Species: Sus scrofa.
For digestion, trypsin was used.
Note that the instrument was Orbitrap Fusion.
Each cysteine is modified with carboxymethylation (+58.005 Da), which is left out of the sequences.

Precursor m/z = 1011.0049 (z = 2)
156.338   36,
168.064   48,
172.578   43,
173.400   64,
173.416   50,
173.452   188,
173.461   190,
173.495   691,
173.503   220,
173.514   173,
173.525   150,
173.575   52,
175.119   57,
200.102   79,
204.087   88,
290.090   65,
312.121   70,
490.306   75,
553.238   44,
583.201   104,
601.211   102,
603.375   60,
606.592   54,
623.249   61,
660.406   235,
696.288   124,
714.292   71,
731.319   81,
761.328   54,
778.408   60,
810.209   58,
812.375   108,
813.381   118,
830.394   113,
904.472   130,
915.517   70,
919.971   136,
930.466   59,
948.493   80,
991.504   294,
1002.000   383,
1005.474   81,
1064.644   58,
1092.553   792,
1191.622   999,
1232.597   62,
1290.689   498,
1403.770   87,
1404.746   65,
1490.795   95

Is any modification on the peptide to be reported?
No, none.

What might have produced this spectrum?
{"QAESDSLVVTSEDGITTIR": 0.99}

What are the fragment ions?
y1 +R at 175.119, y5 at 603.375, y6 +G at 660.406, y8 +ED at 904.472, y9 +S at 991.504, y10 +T at 1092.553, y11 +V at 1191.622, y12 +V at 1290.689, y13 +L at 1403.770, y14 +S at 1490.795, b2 +QA at 200.102, b7 at 731.319, b8 +V at 830.394, b3-NH3 at 312.121, b6-NH3 at 601.211, b7-NH3 at 714.292, b8-H2O at 812.375, precursor-H2O^2 at 1002.000